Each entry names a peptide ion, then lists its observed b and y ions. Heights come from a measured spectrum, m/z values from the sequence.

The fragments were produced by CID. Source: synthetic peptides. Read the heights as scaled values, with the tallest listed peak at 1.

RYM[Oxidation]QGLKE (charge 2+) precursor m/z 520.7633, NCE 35
765.371, 1.00 (b6);
276.155, 0.13 (y2);
652.287, 0.11 (b5);
893.466, 0.08 (b7);
467.207, 0.06 (b3);
326.647, 0.05 (b5(2+));
595.266, 0.04 (b4);
446.261, 0.02 (y4);
320.172, 0.01 (b2);
389.239, 0.01 (y3)

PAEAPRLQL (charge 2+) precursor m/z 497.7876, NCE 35
626.398, 1.00 (y5);
826.478, 0.77 (y7);
432.240, 0.53 (b8(2+));
697.436, 0.49 (y6);
369.177, 0.39 (b4);
169.097, 0.30 (b2);
298.140, 0.30 (b3);
897.515, 0.23 (y8);
735.415, 0.04 (b7);
863.473, 0.04 (b8);
529.346, 0.03 (y4);
368.211, 0.02 (b7(2+));
449.261, 0.02 (y8(2+));
466.230, 0.02 (b5);
622.331, 0.02 (b6)

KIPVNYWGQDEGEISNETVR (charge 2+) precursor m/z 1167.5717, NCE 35
1046.982, 1.00 (y18(2+));
1433.650, 0.44 (y13);
1133.543, 0.30 (y10);
1619.730, 0.25 (y14);
705.353, 0.24 (y6);
1004.501, 0.24 (y9);
1103.524, 0.20 (y19(2+));
818.437, 0.19 (y7);
1248.570, 0.16 (y11);
1201.600, 0.14 (b10);
1782.793, 0.09 (y15);
1896.836, 0.07 (y16);
1376.629, 0.06 (y12);
947.479, 0.05 (y8);
1330.643, 0.05 (b11);
618.321, 0.04 (y5);
901.493, 0.04 (b7);
948.922, 0.04 (y16(2+));
375.235, 0.03 (y3);
504.278, 0.03 (y4);
1086.573, 0.03 (b9);
1516.707, 0.03 (b13);
1629.791, 0.03 (b14);
688.818, 0.02 (y12(2+));
715.414, 0.02 (b6);
810.368, 0.02 (y14(2+));
891.900, 0.02 (y15(2+));
958.515, 0.02 (b8);
717.329, 0.01 (y13(2+));
998.456, 0.01 (y17(2+));
1080.516, 0.01 (b19(2+))